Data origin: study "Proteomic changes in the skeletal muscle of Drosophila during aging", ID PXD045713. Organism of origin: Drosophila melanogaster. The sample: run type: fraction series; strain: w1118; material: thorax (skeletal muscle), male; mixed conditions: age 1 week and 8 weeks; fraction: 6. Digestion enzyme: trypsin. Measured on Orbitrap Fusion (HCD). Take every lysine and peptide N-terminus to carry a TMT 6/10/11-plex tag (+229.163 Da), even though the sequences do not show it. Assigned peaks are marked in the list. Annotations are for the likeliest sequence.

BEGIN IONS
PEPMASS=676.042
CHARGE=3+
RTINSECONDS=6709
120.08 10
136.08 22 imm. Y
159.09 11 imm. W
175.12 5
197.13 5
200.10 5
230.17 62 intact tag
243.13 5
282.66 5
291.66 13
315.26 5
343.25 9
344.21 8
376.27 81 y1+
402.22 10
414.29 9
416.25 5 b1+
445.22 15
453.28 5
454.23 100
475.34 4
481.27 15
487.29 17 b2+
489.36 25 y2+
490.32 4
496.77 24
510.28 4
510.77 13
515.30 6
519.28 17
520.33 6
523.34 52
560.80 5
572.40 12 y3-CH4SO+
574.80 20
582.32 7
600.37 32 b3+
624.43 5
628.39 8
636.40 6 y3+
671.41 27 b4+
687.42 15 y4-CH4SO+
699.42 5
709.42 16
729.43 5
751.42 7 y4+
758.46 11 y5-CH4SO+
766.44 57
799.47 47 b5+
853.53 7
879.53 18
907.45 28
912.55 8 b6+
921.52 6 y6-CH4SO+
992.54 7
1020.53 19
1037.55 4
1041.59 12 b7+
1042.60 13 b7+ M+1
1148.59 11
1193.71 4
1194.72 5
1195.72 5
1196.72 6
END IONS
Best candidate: WAIAQIEYADM(+15.99)LK
Posterior probability: 0.99
Modified residues: oxidation on M11
Intensity explained: 41%
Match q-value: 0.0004
Protein: Dynein heavy chain, cytoplasmic (Dhc64C, P37276)
Residues: 3381-3393
Taxon: Drosophila melanogaster
Residues whose order the peaks leave open: Y8-A9